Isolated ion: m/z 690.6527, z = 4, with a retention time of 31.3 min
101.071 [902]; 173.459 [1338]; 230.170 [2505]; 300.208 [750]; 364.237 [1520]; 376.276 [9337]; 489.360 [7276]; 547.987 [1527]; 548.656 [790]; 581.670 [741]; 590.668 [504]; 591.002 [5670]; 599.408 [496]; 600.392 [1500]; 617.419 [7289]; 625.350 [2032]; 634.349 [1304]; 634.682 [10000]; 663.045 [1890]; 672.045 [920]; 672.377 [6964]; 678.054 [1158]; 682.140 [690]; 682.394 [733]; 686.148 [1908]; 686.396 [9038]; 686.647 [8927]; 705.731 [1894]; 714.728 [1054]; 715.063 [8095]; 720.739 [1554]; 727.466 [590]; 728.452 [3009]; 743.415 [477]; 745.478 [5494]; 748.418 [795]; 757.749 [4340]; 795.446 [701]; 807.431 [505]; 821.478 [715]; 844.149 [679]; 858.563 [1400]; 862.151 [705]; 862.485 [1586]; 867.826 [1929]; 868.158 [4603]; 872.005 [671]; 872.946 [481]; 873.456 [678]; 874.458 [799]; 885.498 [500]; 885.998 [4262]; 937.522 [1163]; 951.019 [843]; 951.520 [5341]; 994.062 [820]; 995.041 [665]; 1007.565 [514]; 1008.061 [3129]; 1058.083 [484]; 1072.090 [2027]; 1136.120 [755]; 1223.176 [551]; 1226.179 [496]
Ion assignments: 634.682 (b9(3+)) | 376.276 (y1) | 686.396 (precursor-17(4+)) | 686.647 (precursor-17(4+) iso1) | 715.063 (b11(3+)) | 617.419 (y3) | 489.360 (y2) | 672.377 (b10(3+)) | 591.002 (b8(3+)) | 745.478 (y4) | 951.520 (b9(2+)) | 757.749 (b12(3+)) | 885.998 (b8(2+)) | 1008.061 (b10(2+)) | 728.452 (y4-17) | 230.170 (intact tag) | 1072.090 (b11(2+)) | 686.148 (precursor-18(4+)) | 547.987 (b7(3+)) | 600.392 (y3-17) | 858.563 (y5) | 101.071 (immonium Q) | 1136.120 (b12(2+)) | 821.478 (b7(2+)) | 795.446 (b13(3+)) | 727.466 (y4-18) | 599.408 (y3-18)
Sequences that fit:
- (+229.16)-YEK(+229.16)EK(+229.16)FEEMIQQIK(+229.16) | 99%
Mods: a TMT 6/10/11-plex tag on the N-terminus, a TMT 6/10/11-plex tag on K3, a TMT 6/10/11-plex tag on K5 and a TMT 6/10/11-plex tag on K14; Formula: C115[13C]16H211N23[15N]4O34S; Bond coverage: 7 of 13; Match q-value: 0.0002; Protein match: T-complex protein 1 subunit epsilon (CCT5, P48643); Measured neutral mass: 2758.582 Da; Order not shown by the fragments: Y1-E7

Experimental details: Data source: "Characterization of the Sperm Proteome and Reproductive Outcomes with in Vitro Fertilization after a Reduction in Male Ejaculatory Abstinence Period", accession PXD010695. Organism of origin: Homo sapiens. Sample conditions: material: sperm from semen; clinical group: normal. Proteins were subjected to digestion with trypsin. Fragmentation by HCD; spectra measured on Orbitrap Fusion.